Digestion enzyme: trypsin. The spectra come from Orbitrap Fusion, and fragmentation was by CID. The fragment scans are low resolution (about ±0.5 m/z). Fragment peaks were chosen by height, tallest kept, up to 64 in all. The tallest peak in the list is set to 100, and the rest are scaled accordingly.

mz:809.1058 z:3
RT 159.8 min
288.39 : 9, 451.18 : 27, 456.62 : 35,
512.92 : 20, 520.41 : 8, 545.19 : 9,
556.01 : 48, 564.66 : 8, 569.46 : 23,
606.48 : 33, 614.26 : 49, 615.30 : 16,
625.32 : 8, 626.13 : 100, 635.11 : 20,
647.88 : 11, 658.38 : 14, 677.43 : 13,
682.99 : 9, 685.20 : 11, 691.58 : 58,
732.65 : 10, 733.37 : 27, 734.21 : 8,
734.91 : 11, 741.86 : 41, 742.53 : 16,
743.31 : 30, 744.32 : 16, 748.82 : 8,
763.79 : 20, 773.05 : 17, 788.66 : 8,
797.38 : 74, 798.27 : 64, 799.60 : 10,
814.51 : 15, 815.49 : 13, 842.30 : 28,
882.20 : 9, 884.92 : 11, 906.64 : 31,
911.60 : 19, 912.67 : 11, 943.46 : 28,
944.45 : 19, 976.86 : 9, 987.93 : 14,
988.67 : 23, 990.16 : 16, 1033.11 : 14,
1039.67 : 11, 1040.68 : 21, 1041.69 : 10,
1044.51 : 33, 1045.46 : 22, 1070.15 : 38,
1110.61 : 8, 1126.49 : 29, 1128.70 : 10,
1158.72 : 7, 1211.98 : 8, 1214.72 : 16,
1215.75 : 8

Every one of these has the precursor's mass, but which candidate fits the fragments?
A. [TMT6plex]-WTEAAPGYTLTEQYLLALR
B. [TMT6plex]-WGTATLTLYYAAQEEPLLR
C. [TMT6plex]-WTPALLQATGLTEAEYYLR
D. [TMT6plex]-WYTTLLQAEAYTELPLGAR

Candidate C: [TMT6plex]-WTPALLQATGLTEAEYYLR. Per candidate, the matched b and y ions number 4 for A, 4 for B, 16 for C and 2 for D.

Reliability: 99%
What each peak is: 451.18 = y3, 520.41 = b7^2, 556.01 = b8^2, 606.48 = b9^2, 614.26 = y4 or b3, 626.13 = b10-18^2, 635.11 = b10^2, 658.38 = y11^2, 691.58 = b11^2, 741.86 = b12^2, 743.31 = y5, 744.32 = y5 M+1, 797.38 = b13-18^2, 814.51 = y14^2, 906.64 = y16^2 or b15^2, 911.60 = b6, 912.67 = b6 M+1, 943.46 = y7, 944.45 = y7 M+1, 987.93 = b16^2, 1039.67 = b7, 1044.51 = y8, 1045.46 = y8 M+1, 1110.61 = b8, 1126.49 = b18^2